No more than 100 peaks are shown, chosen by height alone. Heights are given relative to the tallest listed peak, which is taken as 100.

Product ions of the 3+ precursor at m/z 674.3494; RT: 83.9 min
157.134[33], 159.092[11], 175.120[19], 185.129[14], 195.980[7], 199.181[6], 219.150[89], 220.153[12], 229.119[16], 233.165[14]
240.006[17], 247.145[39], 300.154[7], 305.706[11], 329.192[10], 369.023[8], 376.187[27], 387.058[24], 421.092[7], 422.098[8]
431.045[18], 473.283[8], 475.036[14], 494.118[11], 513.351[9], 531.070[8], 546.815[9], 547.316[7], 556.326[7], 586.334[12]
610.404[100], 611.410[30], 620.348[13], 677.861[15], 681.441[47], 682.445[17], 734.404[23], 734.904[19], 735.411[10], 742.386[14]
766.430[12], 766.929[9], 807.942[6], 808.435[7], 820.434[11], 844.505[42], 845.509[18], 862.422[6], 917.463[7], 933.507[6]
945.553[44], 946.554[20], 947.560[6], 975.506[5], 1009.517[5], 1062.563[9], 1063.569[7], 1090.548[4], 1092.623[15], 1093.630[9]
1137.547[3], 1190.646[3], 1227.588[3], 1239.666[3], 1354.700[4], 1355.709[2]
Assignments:
* 185.129 = y1+ +R(+10)
* 1092.623 = y8+
* 546.815 = y8++
* 1354.700 = y10+ +FD
* 677.861 = y10++
* 734.404 = y11++ +L
* 975.506 = y15++
* 862.422 = b14++
* 1190.646 = y9-NH3+
* 547.316 = y8++ isotope
* 734.904 = y11++ isotope
* 735.411 = y11++ 2nd isotope
* 1093.630 = y8+ isotope
* 1355.709 = y10+ isotope
What it could be:
1. AETDHLFDLSR(+10)R(+10)FDLR(+10) [0.50]
Measured neutral mass: 2020.026 Da

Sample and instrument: Source species: Mus musculus. Experimental condition: material: nuclear extract; extract: GFP-trap immunoprecipitate. Digestion: trypsin. The peptide ions were fragmented by HCD; the mass spectrometer was Q Exactive HF-X.